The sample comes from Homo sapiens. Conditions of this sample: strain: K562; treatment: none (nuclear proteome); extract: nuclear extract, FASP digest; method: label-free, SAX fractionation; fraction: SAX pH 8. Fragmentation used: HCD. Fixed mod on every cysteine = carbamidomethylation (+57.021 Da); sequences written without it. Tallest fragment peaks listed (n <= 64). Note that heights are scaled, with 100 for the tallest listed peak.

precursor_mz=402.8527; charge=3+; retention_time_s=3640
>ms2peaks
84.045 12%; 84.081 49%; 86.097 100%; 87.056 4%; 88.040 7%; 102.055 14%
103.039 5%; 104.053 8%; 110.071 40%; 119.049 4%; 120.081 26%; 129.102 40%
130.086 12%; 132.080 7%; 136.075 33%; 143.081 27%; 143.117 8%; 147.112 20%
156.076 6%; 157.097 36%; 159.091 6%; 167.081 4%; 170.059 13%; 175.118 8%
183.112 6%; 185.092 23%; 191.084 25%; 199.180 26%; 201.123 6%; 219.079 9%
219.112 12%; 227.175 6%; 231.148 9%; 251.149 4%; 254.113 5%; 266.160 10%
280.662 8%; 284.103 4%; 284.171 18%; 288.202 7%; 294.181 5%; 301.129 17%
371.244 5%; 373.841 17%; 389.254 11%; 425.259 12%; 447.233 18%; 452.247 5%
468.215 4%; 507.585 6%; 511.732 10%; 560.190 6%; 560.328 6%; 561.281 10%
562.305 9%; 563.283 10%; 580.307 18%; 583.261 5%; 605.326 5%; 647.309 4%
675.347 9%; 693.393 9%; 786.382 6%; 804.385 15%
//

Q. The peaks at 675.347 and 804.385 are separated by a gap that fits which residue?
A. The peaks are 129.038 apart, matching glutamate (E) with residue mass 129.043.

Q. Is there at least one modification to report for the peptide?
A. No, none.

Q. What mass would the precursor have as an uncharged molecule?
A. By the relation M = (m/z − 1.00728) × 3, M is 1205.536 Da.

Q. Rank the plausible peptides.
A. SPSMEDLYHK
Confidence: very high
Alternative assignments: none

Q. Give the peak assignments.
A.
| m/z | ion |
|---|---|
| 84.045 | immonium E-18 |
| 84.081 | immonium K-17 |
| 86.097 | immonium L/I |
| 88.040 | immonium D |
| 102.055 | immonium E |
| 104.053 | immonium M |
| 110.071 | immonium H |
| 129.102 | y1-18 |
| 130.086 | y1-17 |
| 136.075 | immonium Y |
| 147.112 | y1 |
| 157.097 | a2 |
| 167.081 | b2-18 |
| 185.092 | b2 |
| 191.084 | internal SM-28 |
| 219.079 | internal SM |
| 254.113 | b3-18 |
| 266.160 | y2-18 |
| 280.662 | y4^2+ |
| 284.171 | y2 |
| 301.129 | internal YH |
| 373.841 | y9^3+ |
| 447.233 | y3 |
| 468.215 | y7^2+ |
| 511.732 | y8^2+ |
| 675.347 | y5 |
| 786.382 | y6-18 |
| 804.385 | y6 |